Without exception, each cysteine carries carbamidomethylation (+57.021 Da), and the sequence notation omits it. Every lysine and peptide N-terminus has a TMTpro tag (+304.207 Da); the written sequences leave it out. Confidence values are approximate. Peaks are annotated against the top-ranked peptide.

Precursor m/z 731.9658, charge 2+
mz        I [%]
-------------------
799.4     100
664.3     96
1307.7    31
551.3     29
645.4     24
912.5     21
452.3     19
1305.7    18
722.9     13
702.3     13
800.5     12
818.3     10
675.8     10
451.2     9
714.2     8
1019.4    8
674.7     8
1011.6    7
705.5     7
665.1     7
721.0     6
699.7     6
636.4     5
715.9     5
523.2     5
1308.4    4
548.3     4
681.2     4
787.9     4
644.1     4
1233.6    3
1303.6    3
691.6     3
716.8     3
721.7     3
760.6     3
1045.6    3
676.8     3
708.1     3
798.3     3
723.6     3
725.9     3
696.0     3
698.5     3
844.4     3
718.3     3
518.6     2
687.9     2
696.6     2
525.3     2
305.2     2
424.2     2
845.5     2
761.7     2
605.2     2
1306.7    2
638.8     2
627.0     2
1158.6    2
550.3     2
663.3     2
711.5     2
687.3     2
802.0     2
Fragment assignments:
424.2	a1
451.2	y1
452.3	b1
523.2	a2
548.3	y2
551.3	b2
636.4	a3
645.4	y3
664.3	b3
665.1	b3 iso1
702.3	y4
722.9	prec-H2O++
799.4	y5
800.5	y5 iso1
818.3	b5
912.5	y6
1011.6	y7
Likeliest peptide: FVLPGPPK, very strong
Modified residues: only the fixed ones
Cleavages seen: 7 of 7
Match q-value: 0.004
Protein: Titin (TTN, Q8WZ42)
Position in protein: 24743-24750
Measured neutral mass: 1461.917 Da
Termini: one end was not made by the enzyme
Order not shown by the fragments: none

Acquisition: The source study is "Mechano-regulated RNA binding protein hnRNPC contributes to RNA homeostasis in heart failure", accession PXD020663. Origin (species): Homo sapiens. Proteolytic enzyme: trypsin. Recorded with CID fragmentation (instrument: Orbitrap Fusion Lumos). The fragment scans are low resolution (about ±0.5 m/z).